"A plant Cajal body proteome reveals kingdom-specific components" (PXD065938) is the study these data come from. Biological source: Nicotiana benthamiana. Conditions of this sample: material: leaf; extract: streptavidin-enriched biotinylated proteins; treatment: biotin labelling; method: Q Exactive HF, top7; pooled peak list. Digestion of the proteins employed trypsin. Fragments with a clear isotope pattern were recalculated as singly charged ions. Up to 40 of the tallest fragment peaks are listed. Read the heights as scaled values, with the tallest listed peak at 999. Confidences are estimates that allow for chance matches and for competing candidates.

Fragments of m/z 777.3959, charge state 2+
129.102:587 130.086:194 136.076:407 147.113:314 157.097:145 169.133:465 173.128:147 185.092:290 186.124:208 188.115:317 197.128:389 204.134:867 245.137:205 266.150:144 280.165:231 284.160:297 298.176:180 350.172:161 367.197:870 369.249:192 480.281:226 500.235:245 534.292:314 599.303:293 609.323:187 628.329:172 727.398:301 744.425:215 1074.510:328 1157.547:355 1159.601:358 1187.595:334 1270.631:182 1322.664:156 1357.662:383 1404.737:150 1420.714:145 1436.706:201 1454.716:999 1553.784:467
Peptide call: VPSLSDKW(diox)EIYGK, very likely
Formula: C71H108N16O23; Monoisotopic mass: 1552.7773 Da; Explained intensity: 85%; Cleavages seen: 11 of 12; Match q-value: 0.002
Fragment annotation:
* 129.10 = y1-18
* 130.09 = y1-17
* 136.08 = imm(Y)
* 147.11 = y1
* 157.10 = int. PS-28
* 169.13 = a2
* 185.09 = int. PS
* 186.12 = y2-18
* 197.13 = b2
* 204.13 = y2
* 266.15 = b3-18
* 280.17 = int. PSL-18
* 284.16 = b3
* 298.18 = int. PSL
* 350.17 = y3-17
* 367.20 = y3
* 480.28 = y4
* 500.24 = int. PSLSD
* 599.30 = b6
* 609.32 = y5
* 628.33 = int. PSLSDK
* 727.40 = b7
* 1074.51 = b9
* 1157.55 = y9
* 1159.60 = a10
* 1187.60 = b10
* 1270.63 = y10
* 1357.66 = y11
* 1436.71 = y12-18
* 1454.72 = y12
* 1553.78 = prec